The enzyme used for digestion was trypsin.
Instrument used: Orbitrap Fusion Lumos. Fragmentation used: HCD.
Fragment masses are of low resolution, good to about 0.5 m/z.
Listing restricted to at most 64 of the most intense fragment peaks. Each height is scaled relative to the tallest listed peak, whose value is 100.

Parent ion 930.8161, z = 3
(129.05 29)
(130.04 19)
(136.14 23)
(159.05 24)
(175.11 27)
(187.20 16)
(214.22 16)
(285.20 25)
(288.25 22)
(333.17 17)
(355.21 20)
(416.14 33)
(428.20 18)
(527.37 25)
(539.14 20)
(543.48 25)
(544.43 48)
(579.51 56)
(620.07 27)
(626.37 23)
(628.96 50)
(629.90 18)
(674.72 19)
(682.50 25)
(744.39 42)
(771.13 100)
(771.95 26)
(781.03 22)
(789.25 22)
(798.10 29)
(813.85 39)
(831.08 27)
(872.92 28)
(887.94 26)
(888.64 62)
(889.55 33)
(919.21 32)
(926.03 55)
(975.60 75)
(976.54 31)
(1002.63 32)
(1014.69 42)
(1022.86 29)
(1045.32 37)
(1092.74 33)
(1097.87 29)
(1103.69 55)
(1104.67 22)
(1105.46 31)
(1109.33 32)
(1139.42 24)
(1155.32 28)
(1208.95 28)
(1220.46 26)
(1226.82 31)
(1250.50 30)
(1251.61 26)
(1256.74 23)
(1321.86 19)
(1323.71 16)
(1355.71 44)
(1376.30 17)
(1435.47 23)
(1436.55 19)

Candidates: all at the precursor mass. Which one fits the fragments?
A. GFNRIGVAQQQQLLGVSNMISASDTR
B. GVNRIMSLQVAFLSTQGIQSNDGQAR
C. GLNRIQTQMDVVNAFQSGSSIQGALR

(C)
Matches among the b and y ions: 2 for A, 6 for B and 19 for C.

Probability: 99%
Assigned peaks: [(175.11, "y1"), (285.20, "b3"), (288.25, "y2"), (416.14, "y4"), (527.37, "y5-NH3"), (544.43, "y5"), (579.51, "b10²⁺"), (628.96, "b11²⁺"), (682.50, "b6"), (744.39, "y7"), (771.13, "b14²⁺"), (888.64, "y9"), (889.55, "y9 isotope"), (975.60, "y10"), (976.54, "y10 isotope"), (1103.69, "y11"), (1104.67, "y11 isotope"), (1250.50, "y12"), (1251.61, "y12 isotope"), (1256.74, "b11"), (1321.86, "y13"), (1355.71, "b12")]